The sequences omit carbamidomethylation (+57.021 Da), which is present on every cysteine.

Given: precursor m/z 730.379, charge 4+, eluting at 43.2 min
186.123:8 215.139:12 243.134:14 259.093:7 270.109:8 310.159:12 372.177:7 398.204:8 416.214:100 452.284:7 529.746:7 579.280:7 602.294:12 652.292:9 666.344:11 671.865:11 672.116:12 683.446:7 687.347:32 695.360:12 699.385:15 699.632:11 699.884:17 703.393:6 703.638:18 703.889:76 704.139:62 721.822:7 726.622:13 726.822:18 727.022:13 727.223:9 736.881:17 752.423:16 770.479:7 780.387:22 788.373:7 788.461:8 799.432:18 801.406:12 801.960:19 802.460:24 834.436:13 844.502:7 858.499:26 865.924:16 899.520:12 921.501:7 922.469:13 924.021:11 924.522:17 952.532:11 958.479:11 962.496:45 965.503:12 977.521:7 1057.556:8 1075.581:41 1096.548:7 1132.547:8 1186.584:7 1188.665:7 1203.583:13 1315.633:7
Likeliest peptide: AGLTGAKAEYILEEVGIACNKNTVPGDK
How sure: 90%
Modified residues: only the fixed ones | Intensity explained: 35% | Bond coverage: 10 of 27 | Taxon: Drosophila melanogaster | Measured neutral mass: 2917.487 Da
Assigned peaks: {"PGD internal": 270.109, "LEE internal": 372.177, "y4-H2O": 398.204, "y4": 416.214, "y11++": 602.294, "y13++": 687.347, "y14++": 736.881, "b9": 799.432, "y15++": 801.406, "y16++": 865.924, "y17++": 922.469, "b10": 962.496, "b11": 1075.581, "y10": 1132.547, "b12": 1188.665, "y11": 1203.583}

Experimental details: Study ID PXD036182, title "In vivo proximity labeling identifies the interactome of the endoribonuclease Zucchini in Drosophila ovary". The sample comes from Drosophila melanogaster. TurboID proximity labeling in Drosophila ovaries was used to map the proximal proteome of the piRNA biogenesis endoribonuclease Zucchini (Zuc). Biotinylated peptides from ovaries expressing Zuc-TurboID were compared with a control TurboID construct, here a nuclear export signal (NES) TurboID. Sample conditions: material: ovary; genotype: transgenic Zucchini-TurboID; treatment: bait: Zucchini-TurboID; extract: streptavidin-enriched biotinylated peptides. Proteolytic enzyme: trypsin. The instrument was Orbitrap Eclipse, and the fragmentation method was HCD.